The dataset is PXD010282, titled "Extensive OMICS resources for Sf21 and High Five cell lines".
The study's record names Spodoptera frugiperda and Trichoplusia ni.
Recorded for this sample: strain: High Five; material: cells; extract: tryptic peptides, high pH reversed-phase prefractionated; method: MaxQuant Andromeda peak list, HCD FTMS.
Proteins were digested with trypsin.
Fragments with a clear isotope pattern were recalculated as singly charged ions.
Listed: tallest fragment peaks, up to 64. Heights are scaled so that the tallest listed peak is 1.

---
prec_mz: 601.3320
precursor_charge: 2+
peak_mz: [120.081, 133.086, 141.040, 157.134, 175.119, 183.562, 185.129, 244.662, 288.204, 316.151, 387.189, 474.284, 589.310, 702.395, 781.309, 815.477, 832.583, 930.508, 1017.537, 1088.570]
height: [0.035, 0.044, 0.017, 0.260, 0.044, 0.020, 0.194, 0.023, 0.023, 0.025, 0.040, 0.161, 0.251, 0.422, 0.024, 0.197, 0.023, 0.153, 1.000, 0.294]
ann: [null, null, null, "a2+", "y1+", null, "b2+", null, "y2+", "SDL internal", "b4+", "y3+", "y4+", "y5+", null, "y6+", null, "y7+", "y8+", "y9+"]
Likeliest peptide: LASDLLDWIR [secure]
Formula: C55H88N14O16 | Mass error: -0.7 ppm | Share of listed intensity explained: 94% | Cleavages seen: 9 of 9 | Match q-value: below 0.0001 | Measured neutral mass: 1200.649 Da | Residues the ladder does not order: none